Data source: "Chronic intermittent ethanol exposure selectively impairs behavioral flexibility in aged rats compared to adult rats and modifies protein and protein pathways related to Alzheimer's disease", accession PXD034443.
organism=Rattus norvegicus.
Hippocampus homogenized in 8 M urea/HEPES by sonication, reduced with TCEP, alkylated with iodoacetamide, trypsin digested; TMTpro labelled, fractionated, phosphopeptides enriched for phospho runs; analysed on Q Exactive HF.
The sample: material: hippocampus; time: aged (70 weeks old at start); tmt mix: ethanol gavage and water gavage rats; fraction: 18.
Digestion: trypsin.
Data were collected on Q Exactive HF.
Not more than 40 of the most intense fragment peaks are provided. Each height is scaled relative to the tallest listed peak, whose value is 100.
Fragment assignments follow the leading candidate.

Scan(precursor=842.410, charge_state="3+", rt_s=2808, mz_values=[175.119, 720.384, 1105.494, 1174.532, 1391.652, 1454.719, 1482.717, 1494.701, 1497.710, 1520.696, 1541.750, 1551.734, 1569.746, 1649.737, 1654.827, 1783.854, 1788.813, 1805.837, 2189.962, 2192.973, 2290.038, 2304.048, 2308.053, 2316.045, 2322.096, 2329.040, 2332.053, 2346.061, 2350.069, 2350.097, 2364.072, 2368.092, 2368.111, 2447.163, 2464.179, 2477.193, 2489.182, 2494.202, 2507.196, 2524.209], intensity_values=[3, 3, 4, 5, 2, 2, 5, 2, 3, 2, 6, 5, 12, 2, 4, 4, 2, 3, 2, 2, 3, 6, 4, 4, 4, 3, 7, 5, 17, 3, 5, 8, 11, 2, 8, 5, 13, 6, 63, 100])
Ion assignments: -
Ranking: not identified